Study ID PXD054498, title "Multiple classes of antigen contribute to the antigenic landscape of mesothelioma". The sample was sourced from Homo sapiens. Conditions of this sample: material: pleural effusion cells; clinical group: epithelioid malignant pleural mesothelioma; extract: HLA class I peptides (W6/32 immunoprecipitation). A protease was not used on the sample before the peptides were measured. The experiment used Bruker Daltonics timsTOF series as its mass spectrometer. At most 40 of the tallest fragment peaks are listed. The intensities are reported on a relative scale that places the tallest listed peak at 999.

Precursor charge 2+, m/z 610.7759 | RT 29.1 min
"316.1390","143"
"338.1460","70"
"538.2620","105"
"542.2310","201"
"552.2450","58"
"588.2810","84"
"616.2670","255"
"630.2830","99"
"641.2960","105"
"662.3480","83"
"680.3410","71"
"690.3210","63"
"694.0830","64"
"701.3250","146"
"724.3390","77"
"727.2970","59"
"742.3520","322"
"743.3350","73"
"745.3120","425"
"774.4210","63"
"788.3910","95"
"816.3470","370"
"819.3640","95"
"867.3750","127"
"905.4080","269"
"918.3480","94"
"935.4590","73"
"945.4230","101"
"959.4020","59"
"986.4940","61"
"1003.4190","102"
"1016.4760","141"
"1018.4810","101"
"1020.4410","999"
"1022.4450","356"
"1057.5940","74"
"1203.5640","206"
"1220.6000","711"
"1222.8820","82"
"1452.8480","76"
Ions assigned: 316.1390 b3 | 338.1460 int. HEA | 542.2310 y4 | 641.2960 y5 | 724.3390 y6-H2O | 742.3520 y6 | 905.4080 y7 | 945.4230 b8 | 1016.4760 b9 | 1020.4410 y8
Candidate: SIDYTVHEAW
Estimated confidence: near certain, 99%
Formula: C56H77N13O18
Precursor mass error: -11.2 ppm
Matched intensity: 36%
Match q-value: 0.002
Protein match: Small integral membrane protein 19 (SMIM19, Q96E16)
Organism: Homo sapiens
Observed mass: 1219.537 Da
Order not shown by the fragments: S1-I2, H7-E8